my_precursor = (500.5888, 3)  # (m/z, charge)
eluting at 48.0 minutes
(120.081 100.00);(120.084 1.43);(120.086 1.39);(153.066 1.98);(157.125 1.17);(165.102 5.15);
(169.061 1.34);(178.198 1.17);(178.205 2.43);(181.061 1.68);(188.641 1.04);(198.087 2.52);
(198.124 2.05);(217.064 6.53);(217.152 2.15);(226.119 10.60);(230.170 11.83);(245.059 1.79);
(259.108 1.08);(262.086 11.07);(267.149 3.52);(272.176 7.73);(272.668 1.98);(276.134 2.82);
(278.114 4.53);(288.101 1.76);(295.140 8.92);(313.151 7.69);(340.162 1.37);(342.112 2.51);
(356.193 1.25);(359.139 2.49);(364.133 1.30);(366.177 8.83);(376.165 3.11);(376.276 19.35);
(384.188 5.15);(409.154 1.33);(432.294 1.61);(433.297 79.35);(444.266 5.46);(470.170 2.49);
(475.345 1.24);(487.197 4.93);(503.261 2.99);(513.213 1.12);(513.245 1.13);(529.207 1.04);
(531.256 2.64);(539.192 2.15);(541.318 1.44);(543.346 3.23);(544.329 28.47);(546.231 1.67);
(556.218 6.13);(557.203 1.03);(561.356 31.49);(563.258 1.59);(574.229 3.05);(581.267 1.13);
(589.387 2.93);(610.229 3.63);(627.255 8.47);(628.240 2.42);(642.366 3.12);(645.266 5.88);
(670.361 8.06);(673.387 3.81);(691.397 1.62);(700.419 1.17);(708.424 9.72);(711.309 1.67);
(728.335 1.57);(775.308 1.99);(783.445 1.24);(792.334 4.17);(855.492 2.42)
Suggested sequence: M[Oxidation]NPQSAFFQGK[TMT6plex] 99%
Modifications: oxidation on M1 and a TMT 6/10/11-plex tag on K11
Elemental formula: C64[13C]4H103N16[15N]O19S
Precursor mass error: +0.3 ppm
Explained intensity: 79%
Bonds covered: 9 of 10
Taxon: Mus musculus
Neutral mass: 1498.745 Da
Assignments: imm F at 120.08, y1^2+ at 188.64, b2-CH4SO at 198.09, int(PQ-CO) at 198.12, y2^2+ at 217.15, int(PQ) at 226.12, whole tag at 230.17, b2-NH3 at 245.06, b2 at 262.09, y3-NH3^2+ at 272.67, int(FQ) at 276.13, b3-CH4SO at 295.14, int(PQS) at 313.15, int(NPQ) at 340.16, b3-NH3 at 342.11, b3 at 359.14, y1 at 376.28, int(PQSA) at 384.19, y2 at 433.30, b4-NH3 at 470.17, b4 at 487.20, int(PQSAF) at 531.26, y3-H2O at 543.35, y3-NH3 at 544.33, a5 at 546.23, b5-H2O at 556.22, b5-NH3 at 557.20, y3 at 561.36, b5 at 574.23, b6-CH4SO at 581.27, b6-H2O at 627.26, b6-NH3 at 628.24, b6 at 645.27, y4-NH3 at 691.40, y4 at 708.42, b7-CH4SO at 728.34, b7-NH3 at 775.31, b7 at 792.33, y5 at 855.49

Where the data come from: The biological material was derived from Mus musculus. Sample details: run type: fraction series; material: liver; genotype: Hlcs floxed; time: 24 h fasted; tmt mix: eGFP-injected control and iCre-injected Hlcs liver knockout; fraction: 13. Cleaved with trypsin. The instrument was Orbitrap Fusion Lumos, and the fragmentation method was HCD.